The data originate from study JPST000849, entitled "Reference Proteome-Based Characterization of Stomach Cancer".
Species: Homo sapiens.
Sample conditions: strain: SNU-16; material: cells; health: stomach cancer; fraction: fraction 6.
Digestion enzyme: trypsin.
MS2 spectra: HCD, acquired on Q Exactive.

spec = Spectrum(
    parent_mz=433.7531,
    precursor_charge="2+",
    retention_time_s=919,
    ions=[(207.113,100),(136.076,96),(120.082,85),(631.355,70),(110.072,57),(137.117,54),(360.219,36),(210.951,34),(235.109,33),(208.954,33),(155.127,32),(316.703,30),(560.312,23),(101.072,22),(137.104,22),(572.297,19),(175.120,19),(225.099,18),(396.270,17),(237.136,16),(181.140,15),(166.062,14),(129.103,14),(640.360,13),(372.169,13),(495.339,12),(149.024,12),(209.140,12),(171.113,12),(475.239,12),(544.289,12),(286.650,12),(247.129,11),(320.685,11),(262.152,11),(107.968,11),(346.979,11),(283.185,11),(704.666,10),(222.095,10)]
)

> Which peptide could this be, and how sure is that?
{"FSHVLQK[Label:13C(6)15N(2)]": "99%"}

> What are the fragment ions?
mz,ion
207.113,a2
120.082,imm(F)
110.072,imm(H)
137.117,y1-H2O
360.219,y6²⁺
235.109,b2
155.127,y1
316.703,y5²⁺
101.072,imm(Q)
225.099,int(SH)
396.270,y3
237.136,int(HV)
372.169,b3
495.339,y4
209.140,int(HV-CO)
283.185,y2

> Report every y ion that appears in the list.
y1, y2, y3, y4, y5 and y6.

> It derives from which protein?
Brefeldin A-inhibited guanine nucleotide-exchange protein 2 (ARFGEF2, Q9Y6D5), residues 366 to 372.

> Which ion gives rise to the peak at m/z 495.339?
The peak at m/z 495.339 comes from y4, that is, the last 4 residues (VLQK), charge 1+.

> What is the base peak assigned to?
m/z 207.113 is a2: the first 2 residues (FS), charge 1+, minus CO.